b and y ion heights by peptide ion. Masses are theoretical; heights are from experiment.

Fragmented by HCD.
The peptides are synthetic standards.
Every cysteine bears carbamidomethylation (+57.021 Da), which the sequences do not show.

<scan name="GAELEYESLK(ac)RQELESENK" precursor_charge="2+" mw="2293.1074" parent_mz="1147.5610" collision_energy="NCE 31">
<masses>129.066 147.113 258.108 261.156 371.193 390.198 477.230 500.235 606.273 719.357 751.894 788.386 897.947 962.468 1019.010 1083.532 1132.559 1302.665 1415.749 1502.781 1575.765 1631.823 1688.849 1817.892</masses>
<heights>170 100 770 950 320 120 1000 290 370 380 170 110 450 120 160 120 310 130 120 450 430 160 140 350</heights>
<ion>"b2" "y1" "b3" "y2" "b4" "y3" "y4" "b5" "y5" "y6" "y12^2+" "b13^2+" "y14^2+" "y15^2+" "y16^2+" "y17^2+" "y9" "y10" "y11" "y12" "b13" "y13" "b14" "b15"</ion>
</scan>

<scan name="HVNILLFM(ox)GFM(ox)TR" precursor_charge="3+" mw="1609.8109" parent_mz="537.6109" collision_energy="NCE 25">
<masses>175.119 237.135 276.167 285.639 289.176 314.150 345.719 351.178 387.667 419.253 423.202 461.202 464.262 492.770 517.744 521.281 570.270 577.346 627.292 690.430 774.327 837.498 921.396 1034.480</masses>
<heights>40 50 40 20 140 30 130 40 220 150 90 500 460 70 80 30 100 670 1000 990 550 320 310 100</heights>
<ion>"y1" "b2" "y2" "y4^2+" "b5^2+" "y5^2+" "b6^2+" "b3" "y6^2+" "b7^2+" "y3" "y7^2+" "b4" "b8^2+" "y8^2+" "b9^2+" "y4" "b5" "y5" "b6" "y6" "b7" "y7" "y8"</ion>
</scan>

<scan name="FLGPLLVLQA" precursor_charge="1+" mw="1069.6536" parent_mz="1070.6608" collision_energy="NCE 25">
<masses>218.114 331.198 415.234 430.266 528.318 543.350 641.402 740.471 753.487 810.508 853.555 981.613</masses>
<heights>20 30 20 20 160 60 550 1000 110 220 560 390</heights>
<ion>"y2" "y3" "b4" "y4" "b5" "y5" "b6" "b7" "y7" "y8" "b8" "b9"</ion>
</scan>

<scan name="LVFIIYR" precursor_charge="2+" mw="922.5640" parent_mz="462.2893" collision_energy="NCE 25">
<masses>175.119 213.160 338.182 356.213 360.228 451.266 564.350 711.419 810.487</masses>
<heights>20 290 40 50 60 220 170 1000 60</heights>
<ion>"y1" "b2" "y2" "y5^2+" "b3" "y3" "y4" "y5" "y6"</ion>
</scan>

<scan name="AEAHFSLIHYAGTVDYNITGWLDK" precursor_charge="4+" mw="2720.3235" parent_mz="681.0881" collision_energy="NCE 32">
<masses>147.113 201.087 262.140 272.124 360.190 375.224 409.183 503.759 538.263 556.251 561.303 585.291 618.325 620.809 643.283 649.320 668.327 699.844 719.372 741.367 749.378 756.367 806.891 832.456 869.452 888.423 945.444 1006.510 1169.574 1240.611 1297.632 1612.775</masses>
<heights>70 40 240 10 20 210 140 180 10 90 100 170 500 150 40 130 20 250 970 40 60 70 1000 210 140 130 190 80 50 40 10 20</heights>
<ion>"y1" "b2" "y2" "b3" "y6^2+" "y3" "b4" "b9^2+" "b15^3+" "b5" "y4" "b10^2+" "y5" "b11^2+" "b6" "b12^2+" "b18^3+" "b13^2+" "y6" "y13^2+" "b14^2+" "b7" "b15^2+" "y7" "b8" "b16^2+" "b17^2+" "b9" "b10" "b11" "b12" "b15"</ion>
</scan>

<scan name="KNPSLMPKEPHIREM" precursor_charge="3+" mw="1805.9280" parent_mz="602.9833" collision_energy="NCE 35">
<masses>150.058 243.145 343.176 391.703 435.202 520.271 540.314 548.286 568.798 634.318 671.354 685.345 734.376 782.398 782.902 839.924 911.440 1039.535 1136.588 1267.629</masses>
<heights>435 304 174 435 174 87 87 217 565 130 174 130 130 1000 435 87 217 87 652 87</heights>
<ion>"y1" "b2" "y5^2+" "y6^2+" "y3" "y8^2+" "b5" "y4" "y9^2+" "y10^2+" "b6" "y5" "y12^2+" "y6" "y13^2+" "y14^2+" "y7" "y8" "y9" "y10"</ion>
</scan>

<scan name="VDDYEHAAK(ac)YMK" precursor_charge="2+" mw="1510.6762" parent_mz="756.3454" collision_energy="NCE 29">
<masses>147.113 215.103 278.153 330.130 441.217 445.731 591.784 611.322 649.298 682.359 706.811 753.396 759.294 830.332 890.455 901.369 1019.498 1071.474 1182.561 1234.537 1365.578</masses>
<heights>670 120 500 710 460 440 460 270 810 470 850 1000 350 400 920 460 510 740 100 530 140</heights>
<ion>"y1" "b2" "y2" "b3" "y3" "y7^2+" "y9^2+" "y4" "y10^2+" "y5" "y11^2+" "y6" "b6" "b7" "y7" "b8" "y8" "b9" "y9" "b10" "b11"</ion>
</scan>

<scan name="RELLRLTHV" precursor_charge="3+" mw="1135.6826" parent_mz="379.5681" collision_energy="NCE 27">
<masses>118.086 255.145 286.151 334.714 356.193 391.256 399.235 426.277 441.780 469.277 490.798 510.309 512.319 882.552</masses>
<heights>180 50 30 80 20 30 70 20 540 20 20 1000 20 10</heights>
<ion>"y1" "y2" "b2" "b5^2+" "y3" "b6^2+" "b3" "y7^2+" "b7^2+" "y4" "y8^2+" "b8^2+" "b4" "b7"</ion>
</scan>